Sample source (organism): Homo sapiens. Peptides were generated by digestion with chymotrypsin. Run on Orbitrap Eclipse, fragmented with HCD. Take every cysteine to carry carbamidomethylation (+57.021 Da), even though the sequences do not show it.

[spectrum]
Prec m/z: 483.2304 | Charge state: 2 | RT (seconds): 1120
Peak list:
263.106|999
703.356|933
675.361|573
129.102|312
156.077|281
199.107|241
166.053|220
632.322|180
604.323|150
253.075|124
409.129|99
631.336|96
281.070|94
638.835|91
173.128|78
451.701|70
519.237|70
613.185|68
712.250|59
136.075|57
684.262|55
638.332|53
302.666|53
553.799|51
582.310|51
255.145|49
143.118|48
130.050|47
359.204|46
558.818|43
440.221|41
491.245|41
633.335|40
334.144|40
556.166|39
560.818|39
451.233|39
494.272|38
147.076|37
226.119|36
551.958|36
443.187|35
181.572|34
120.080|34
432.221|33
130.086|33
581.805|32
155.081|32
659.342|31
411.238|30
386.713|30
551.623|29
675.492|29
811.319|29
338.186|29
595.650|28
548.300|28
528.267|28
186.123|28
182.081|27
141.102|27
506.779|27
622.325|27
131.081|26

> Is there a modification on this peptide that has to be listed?
Yes. Mods: oxidation on M8.

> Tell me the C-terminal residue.
Methionine, i.e. M.

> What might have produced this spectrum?
TTRCLAPM[Oxidation], probability 0.98

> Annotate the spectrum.
263.106 is y2 | 703.356 is b6 | 675.361 is a6 | 199.107 is y2-CH4SO | 166.053 is y1 | 632.322 is b5 | 604.323 is a5 | 519.237 is b4 | 359.204 is b3 | 334.144 is y3 | 451.233 is precursor-CH4SO^2

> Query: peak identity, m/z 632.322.
The signal at m/z 632.322 is annotated b5: the first 5 residues (TTRCL), charge 1+.

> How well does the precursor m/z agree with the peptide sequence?
By calculation the m/z is 483.2308, which means an error of -0.8 ppm.

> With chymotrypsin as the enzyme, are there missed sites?
Uncut after L5; total 1.